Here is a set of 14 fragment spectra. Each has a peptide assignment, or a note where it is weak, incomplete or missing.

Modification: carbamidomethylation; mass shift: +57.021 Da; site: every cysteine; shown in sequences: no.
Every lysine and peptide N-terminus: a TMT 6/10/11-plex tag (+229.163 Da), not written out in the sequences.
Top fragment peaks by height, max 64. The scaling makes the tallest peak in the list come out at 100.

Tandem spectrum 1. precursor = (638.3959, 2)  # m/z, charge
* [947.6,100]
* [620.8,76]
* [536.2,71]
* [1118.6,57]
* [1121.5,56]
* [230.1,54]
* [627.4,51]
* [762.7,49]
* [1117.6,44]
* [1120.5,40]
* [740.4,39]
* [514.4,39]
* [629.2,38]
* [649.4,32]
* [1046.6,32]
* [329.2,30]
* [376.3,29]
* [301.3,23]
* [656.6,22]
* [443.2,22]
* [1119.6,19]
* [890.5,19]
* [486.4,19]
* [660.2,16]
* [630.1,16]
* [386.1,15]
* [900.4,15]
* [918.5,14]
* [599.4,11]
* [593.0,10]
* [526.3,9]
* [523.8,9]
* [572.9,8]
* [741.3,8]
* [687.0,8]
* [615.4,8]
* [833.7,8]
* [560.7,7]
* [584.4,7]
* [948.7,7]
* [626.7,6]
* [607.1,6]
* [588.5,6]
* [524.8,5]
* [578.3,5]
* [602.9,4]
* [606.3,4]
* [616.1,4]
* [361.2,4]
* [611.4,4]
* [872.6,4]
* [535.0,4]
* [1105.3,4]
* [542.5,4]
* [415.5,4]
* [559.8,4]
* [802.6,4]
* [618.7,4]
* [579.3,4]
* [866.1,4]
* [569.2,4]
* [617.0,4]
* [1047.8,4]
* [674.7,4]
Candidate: VGGALICK - secure
Precursor error: -1.1 ppm | Backbone bonds with an ion: 7 of 7
What each peak is: 301.3 -> a1; 329.2 -> b1; 376.3 -> y1; 386.1 -> b2; 443.2 -> b3; 514.4 -> b4; 536.2 -> y2; 599.4 -> a5; 627.4 -> b5; 629.2 -> prec-H2O^2; 649.4 -> y3; 740.4 -> b6; 741.3 -> b6 iso1; 890.5 -> y6; 900.4 -> b7; 947.6 -> y7; 948.7 -> y7 iso1

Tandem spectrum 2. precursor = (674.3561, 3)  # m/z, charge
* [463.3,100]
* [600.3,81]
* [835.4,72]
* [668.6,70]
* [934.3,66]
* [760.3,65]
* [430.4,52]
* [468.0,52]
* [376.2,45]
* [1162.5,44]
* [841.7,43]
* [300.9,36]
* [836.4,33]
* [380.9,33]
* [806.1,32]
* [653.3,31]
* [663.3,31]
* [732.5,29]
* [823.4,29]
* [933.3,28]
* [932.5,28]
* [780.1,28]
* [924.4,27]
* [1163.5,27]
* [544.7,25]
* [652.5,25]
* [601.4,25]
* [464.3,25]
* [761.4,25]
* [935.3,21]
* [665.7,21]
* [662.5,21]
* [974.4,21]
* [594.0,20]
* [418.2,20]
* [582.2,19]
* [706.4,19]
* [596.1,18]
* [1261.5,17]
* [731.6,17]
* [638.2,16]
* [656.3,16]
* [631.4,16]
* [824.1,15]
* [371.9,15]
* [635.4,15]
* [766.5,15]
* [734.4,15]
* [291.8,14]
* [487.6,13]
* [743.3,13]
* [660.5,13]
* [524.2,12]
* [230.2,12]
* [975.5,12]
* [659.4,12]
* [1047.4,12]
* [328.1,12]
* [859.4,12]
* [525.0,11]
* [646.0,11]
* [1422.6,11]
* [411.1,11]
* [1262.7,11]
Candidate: ANYGAEVLDVCHSK - secure
Precursor error: +0.6 ppm | Backbone bonds with an ion: 10 of 13
What each peak is: 300.9 -> y3^2; 376.2 -> y1; 430.4 -> y5^2; 463.3 -> y2; 464.3 -> y2 iso1; 468.0 -> b7^2; 524.2 -> b8^2; 544.7 -> y7^2; 594.0 -> y8^2; 600.3 -> y3; 601.4 -> y3 iso1; 631.4 -> b10^2; 635.4 -> b4; 668.6 -> prec-H2O^3; 706.4 -> b5; 743.3 -> y4-NH3; 760.3 -> y4; 761.4 -> y4 iso1; 780.1 -> b12^2; 823.4 -> b13^2; 835.4 -> b6; 836.4 -> b6 iso1; 859.4 -> y5; 934.3 -> b7; 935.3 -> b7 iso1; 974.4 -> y6; 975.5 -> y6 iso1; 1047.4 -> b8; 1162.5 -> b9; 1163.5 -> b9 iso1; 1261.5 -> b10

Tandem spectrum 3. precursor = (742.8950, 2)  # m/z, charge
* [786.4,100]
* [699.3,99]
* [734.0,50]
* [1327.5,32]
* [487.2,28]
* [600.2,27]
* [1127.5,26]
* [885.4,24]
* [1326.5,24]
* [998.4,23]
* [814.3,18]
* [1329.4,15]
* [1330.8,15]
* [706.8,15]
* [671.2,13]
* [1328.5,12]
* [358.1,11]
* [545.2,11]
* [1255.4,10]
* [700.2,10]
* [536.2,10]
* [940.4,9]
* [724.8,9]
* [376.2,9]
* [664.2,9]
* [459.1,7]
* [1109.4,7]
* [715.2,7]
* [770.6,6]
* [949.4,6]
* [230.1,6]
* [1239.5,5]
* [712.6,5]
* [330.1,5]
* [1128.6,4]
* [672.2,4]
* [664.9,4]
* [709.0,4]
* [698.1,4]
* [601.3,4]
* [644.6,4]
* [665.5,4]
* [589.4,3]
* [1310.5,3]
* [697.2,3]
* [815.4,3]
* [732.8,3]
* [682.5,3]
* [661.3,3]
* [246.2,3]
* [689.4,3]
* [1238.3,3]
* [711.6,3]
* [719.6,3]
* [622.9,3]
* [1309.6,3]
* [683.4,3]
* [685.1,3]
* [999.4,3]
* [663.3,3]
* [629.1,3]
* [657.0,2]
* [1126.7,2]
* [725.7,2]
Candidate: QELADYCK - secure
Precursor error: +0.5 ppm | Backbone bonds with an ion: 7 of 7
What each peak is: 330.1 -> a1; 358.1 -> b1; 376.2 -> y1; 459.1 -> a2; 487.2 -> b2; 536.2 -> y2; 600.2 -> b3; 601.3 -> b3 iso1; 671.2 -> b4; 672.2 -> b4 iso1; 699.3 -> y3; 700.2 -> y3 iso1; 734.0 -> prec-H2O^2; 786.4 -> b5; 814.3 -> y4; 815.4 -> y4 iso1; 885.4 -> y5; 949.4 -> b6; 998.4 -> y6; 999.4 -> y6 iso1; 1109.4 -> b7; 1127.5 -> y7; 1128.6 -> y7 iso1

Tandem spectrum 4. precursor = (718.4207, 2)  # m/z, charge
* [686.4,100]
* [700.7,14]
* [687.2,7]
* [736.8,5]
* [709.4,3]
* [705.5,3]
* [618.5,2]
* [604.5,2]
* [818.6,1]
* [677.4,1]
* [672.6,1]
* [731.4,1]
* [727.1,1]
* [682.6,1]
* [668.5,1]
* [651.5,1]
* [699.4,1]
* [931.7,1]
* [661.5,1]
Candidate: unknown

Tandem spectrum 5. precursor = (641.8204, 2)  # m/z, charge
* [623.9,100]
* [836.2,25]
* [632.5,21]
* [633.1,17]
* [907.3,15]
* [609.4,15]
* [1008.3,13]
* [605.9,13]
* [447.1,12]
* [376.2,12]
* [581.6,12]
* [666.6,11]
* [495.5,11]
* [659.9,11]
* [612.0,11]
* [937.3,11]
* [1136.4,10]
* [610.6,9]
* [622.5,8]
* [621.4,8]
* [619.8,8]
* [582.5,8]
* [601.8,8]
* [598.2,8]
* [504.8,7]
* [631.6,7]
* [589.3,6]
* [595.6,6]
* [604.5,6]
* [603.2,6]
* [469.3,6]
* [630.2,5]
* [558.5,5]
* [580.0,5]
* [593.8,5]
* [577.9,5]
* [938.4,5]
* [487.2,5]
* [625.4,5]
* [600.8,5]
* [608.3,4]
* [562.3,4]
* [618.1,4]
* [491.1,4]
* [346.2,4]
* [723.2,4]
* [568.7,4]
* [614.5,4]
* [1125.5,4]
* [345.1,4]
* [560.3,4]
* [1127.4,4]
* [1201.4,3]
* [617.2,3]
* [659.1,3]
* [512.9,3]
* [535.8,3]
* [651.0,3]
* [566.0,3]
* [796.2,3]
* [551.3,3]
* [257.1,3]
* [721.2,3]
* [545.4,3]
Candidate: CM(ox)SVITAQQ - secure
Precursor error: +0.2 ppm | Backbone bonds with an ion: 6 of 8
What each peak is: 447.1 -> y4; 560.3 -> y5; 623.9 -> b3; 632.5 -> prec-H2O^2; 723.2 -> b4; 836.2 -> b5; 937.3 -> b6; 938.4 -> b6 iso1; 1008.3 -> b7; 1136.4 -> b8

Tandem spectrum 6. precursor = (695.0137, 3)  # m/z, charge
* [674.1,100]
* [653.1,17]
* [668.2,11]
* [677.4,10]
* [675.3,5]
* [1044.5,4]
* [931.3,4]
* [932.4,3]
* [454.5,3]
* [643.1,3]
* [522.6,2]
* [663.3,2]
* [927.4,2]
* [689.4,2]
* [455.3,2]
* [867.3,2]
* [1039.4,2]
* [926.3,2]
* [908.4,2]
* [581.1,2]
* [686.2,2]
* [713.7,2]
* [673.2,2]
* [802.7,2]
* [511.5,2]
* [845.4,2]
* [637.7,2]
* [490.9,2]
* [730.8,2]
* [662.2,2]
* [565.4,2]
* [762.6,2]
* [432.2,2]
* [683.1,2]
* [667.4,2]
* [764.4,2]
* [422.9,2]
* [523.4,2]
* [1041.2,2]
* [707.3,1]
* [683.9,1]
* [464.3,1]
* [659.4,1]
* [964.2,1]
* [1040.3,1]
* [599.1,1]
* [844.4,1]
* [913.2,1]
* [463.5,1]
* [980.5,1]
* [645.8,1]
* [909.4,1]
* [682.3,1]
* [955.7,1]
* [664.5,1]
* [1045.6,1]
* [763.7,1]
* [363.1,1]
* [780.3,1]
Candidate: unknown

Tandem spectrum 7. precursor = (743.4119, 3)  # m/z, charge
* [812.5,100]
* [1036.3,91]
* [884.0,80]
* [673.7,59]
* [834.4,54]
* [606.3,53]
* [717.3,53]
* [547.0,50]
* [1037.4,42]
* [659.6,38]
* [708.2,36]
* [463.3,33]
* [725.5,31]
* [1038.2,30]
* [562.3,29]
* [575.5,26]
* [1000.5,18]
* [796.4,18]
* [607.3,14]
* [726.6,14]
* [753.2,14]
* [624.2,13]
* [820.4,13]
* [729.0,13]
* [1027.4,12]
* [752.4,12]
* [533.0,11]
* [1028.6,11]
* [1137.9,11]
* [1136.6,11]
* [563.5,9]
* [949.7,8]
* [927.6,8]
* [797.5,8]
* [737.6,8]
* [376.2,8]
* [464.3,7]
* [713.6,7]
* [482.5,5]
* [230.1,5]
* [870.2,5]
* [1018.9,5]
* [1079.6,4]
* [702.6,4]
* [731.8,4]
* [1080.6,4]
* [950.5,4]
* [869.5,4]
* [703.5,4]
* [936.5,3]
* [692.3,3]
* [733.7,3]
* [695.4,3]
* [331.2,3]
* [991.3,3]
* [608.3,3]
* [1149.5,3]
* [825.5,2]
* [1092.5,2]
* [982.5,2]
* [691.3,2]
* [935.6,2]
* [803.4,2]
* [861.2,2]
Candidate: TCDKEGPVSAYVSK - secure
Precursor error: +0.5 ppm | Backbone bonds with an ion: 12 of 13
What each peak is: 331.2 -> b1; 376.2 -> y1; 463.3 -> y2; 464.3 -> y2 iso1; 547.0 -> b5^2; 562.3 -> y3; 563.5 -> y3 iso1; 575.5 -> b6^2; 606.3 -> b3; 607.3 -> b3 iso1; 624.2 -> b7^2 or y10-H2O^2; 673.7 -> b8^2; 717.3 -> b9^2; 725.5 -> y4; 726.6 -> y4 iso1; 752.4 -> b10^2; 796.4 -> y5; 797.5 -> y5 iso1; 812.5 -> y11^2; 834.4 -> b11^2; 869.5 -> y12^2; 949.7 -> y13^2; 982.5 -> y7; 1079.6 -> y8; 1092.5 -> b5; 1136.6 -> y9; 1149.5 -> b6

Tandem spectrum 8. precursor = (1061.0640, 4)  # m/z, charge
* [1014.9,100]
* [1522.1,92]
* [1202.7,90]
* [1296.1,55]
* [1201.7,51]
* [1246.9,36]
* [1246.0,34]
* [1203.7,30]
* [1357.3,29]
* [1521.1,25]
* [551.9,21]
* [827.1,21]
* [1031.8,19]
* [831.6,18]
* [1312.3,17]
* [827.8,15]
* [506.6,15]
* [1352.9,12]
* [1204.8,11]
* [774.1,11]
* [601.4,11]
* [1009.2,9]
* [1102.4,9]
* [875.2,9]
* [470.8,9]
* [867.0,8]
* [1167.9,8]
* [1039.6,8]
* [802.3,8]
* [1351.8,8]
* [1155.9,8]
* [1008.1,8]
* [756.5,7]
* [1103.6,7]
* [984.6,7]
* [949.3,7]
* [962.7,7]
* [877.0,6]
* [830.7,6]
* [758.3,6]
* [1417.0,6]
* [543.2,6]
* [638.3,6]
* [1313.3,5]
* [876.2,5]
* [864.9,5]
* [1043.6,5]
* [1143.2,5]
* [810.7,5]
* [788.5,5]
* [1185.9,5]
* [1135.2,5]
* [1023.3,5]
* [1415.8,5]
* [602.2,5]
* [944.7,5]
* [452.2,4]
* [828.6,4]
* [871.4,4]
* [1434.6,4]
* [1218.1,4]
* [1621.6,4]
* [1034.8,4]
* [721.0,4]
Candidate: unknown

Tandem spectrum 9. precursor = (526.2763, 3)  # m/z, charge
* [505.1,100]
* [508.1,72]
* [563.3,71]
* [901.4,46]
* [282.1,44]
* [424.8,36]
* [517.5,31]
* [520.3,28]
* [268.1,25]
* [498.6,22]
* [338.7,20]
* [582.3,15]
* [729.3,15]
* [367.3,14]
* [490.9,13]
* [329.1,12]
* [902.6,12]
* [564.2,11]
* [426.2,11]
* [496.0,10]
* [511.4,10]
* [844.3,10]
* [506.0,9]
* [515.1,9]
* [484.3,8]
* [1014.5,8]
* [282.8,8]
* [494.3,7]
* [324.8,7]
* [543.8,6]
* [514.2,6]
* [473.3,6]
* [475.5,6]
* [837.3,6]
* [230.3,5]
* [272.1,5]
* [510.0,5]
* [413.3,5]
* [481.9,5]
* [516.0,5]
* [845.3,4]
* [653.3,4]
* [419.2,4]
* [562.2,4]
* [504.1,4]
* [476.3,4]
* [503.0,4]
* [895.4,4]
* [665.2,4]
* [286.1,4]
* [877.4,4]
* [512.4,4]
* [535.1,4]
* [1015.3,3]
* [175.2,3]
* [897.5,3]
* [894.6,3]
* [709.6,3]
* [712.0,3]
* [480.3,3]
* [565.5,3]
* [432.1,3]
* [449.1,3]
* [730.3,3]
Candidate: VPHIGDFYM(ox)PR - secure
Precursor error: -0.0 ppm | Backbone bonds with an ion: 10 of 10
What each peak is: 175.2 -> y1; 272.1 -> y2; 282.1 -> b3^2; 329.1 -> b1; 338.7 -> b4^2; 367.3 -> b5^2; 419.2 -> y3; 424.8 -> b6^2; 426.2 -> b2; 498.6 -> b7^2 or y8-H2O^2; 508.1 -> y8^2; 520.3 -> prec-H2O^3; 563.3 -> b3; 582.3 -> y4; 653.3 -> b9^2; 729.3 -> y5; 730.3 -> y5 iso1; 844.3 -> y6; 845.3 -> y6 iso1; 901.4 -> y7; 902.6 -> y7 iso1; 1014.5 -> y8; 1015.3 -> y8 iso1

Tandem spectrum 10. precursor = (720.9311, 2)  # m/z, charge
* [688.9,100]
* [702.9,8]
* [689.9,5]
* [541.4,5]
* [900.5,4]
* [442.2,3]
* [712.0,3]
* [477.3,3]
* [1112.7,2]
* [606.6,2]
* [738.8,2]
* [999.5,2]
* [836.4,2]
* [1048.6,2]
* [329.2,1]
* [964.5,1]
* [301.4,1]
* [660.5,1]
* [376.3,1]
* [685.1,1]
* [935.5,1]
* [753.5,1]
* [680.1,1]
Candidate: VLVFM(ox)ETK - secure
Precursor error: +0.9 ppm | Backbone bonds with an ion: 7 of 7
What each peak is: 376.3 -> y1; 442.2 -> b2; 477.3 -> y2; 541.4 -> b3; 606.6 -> y3; 688.9 -> b4; 689.9 -> b4 iso1; 712.0 -> prec-H2O^2; 900.5 -> y5; 964.5 -> b6; 1112.7 -> y7

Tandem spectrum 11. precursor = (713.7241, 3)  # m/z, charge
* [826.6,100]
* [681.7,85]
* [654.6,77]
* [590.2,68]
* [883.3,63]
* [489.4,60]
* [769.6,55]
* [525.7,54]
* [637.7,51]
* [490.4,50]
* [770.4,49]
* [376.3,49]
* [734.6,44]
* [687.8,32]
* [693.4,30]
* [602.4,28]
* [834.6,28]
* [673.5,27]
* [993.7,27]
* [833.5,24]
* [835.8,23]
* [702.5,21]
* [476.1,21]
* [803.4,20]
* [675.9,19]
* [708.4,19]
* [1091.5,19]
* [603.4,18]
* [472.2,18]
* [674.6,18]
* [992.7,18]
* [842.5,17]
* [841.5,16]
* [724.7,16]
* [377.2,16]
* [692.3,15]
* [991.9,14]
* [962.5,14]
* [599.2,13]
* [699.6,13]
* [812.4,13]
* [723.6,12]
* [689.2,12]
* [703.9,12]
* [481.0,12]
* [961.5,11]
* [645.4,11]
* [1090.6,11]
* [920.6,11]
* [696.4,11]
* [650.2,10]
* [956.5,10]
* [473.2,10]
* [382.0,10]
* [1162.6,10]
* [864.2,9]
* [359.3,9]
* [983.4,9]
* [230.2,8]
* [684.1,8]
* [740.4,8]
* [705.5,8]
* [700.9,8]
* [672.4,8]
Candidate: ELPGNTHAEQCALIK - secure
Precursor error: -2.6 ppm | Backbone bonds with an ion: 11 of 14
What each peak is: 359.3 -> b1; 376.3 -> y1; 377.2 -> y1 iso1; 472.2 -> b2; 489.4 -> y2; 525.7 -> b8^2; 590.2 -> b9^2; 602.4 -> y3; 673.5 -> y4; 740.4 -> b5; 769.6 -> b12^2; 833.5 -> y5; 834.6 -> y13^2; 841.5 -> b6; 961.5 -> y6; 1090.6 -> y7

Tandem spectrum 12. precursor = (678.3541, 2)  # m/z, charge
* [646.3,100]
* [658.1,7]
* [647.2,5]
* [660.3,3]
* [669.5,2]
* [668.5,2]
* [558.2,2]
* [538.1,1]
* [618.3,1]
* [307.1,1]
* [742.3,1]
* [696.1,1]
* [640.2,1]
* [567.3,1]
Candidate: unknown

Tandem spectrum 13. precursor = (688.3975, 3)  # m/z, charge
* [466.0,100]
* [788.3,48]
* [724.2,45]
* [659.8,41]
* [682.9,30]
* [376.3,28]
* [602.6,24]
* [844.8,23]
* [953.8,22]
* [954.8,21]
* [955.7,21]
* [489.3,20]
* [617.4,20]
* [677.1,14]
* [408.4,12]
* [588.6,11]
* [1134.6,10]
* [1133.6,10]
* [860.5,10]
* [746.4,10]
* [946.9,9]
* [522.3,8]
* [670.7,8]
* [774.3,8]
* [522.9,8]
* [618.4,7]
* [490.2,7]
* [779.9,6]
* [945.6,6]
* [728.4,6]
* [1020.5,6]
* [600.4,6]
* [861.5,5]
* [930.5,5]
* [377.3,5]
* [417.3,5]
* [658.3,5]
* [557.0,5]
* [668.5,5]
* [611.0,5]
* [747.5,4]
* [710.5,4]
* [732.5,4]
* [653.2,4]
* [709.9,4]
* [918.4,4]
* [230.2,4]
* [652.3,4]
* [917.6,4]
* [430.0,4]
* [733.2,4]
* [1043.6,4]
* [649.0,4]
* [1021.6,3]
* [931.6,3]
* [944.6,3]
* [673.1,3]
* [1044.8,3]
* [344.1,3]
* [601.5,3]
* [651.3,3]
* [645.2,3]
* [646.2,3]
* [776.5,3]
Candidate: KVEDICNEQIK - secure
Precursor error: +0.3 ppm | Backbone bonds with an ion: 8 of 10
What each peak is: 376.3 -> y1; 377.3 -> y1 iso1; 408.4 -> b3^2; 466.0 -> b4^2; 489.3 -> y2; 490.2 -> y2 iso1; 522.3 -> b5^2; 600.4 -> y3-NH3; 601.5 -> y3-NH3 iso1; 602.6 -> b6^2; 617.4 -> y3; 618.4 -> y3 iso1; 659.8 -> b7^2; 668.5 -> b2-H2O; 724.2 -> b8^2; 728.4 -> y4-H2O; 746.4 -> y4; 747.5 -> y4 iso1; 788.3 -> b9^2; 844.8 -> b10^2; 860.5 -> y5; 861.5 -> y5 iso1; 930.5 -> b4; 931.6 -> b4 iso1; 1020.5 -> y6; 1021.6 -> y6 iso1; 1043.6 -> b5; 1133.6 -> y7

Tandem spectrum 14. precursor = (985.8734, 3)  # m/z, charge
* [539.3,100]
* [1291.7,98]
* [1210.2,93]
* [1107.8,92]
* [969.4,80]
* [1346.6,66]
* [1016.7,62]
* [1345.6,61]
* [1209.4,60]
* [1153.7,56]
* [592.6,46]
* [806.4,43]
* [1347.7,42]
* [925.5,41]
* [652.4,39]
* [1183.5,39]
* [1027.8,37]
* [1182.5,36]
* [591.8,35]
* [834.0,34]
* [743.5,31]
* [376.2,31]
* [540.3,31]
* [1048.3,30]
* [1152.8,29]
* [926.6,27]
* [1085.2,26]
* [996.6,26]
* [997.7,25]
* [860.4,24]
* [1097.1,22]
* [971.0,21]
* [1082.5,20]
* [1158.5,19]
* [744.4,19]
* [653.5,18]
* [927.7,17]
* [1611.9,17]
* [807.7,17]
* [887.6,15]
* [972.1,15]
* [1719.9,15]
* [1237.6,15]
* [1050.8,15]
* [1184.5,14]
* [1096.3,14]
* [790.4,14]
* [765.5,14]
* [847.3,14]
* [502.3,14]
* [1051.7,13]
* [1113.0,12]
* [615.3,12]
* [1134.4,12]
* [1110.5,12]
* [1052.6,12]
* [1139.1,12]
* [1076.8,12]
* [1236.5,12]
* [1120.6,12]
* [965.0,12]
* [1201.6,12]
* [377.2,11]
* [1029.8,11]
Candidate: AQSLNPENVYPYIQLACLLYK - secure
Precursor error: +0.1 ppm | Backbone bonds with an ion: 11 of 20
What each peak is: 376.2 -> y1; 539.3 -> y2; 540.3 -> y2 iso1; 591.8 -> b9^2; 652.4 -> y3; 653.5 -> y3 iso1; 743.5 -> b5; 744.4 -> b5 iso1; 765.5 -> y4; 806.4 -> y11^2; 860.4 -> b13^2; 887.6 -> y12^2; 925.5 -> y5; 926.6 -> y5 iso1; 969.4 -> b7; 996.6 -> y6; 1096.3 -> b17^2; 1152.8 -> b18^2; 1182.5 -> b9; 1209.4 -> b19^2; 1237.6 -> y8; 1345.6 -> b10

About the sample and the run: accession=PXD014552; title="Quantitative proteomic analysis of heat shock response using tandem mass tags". Source organism: Saccharomyces cerevisiae. Reduction (TCEP), alkylation (iodoacetamide), chloroform-methanol cleanup, trypsin digestion, Sep-Pak desalting, TMT 2-plex labelling, basic-pH C18 fractionation into super-fractions, nano-LC C18 on Orbitrap Fusion/Lumos with CID MS2 ion trap and SPS-HCD MS3 (multinotch). Fragment m/z values are accurate only to about 0.5.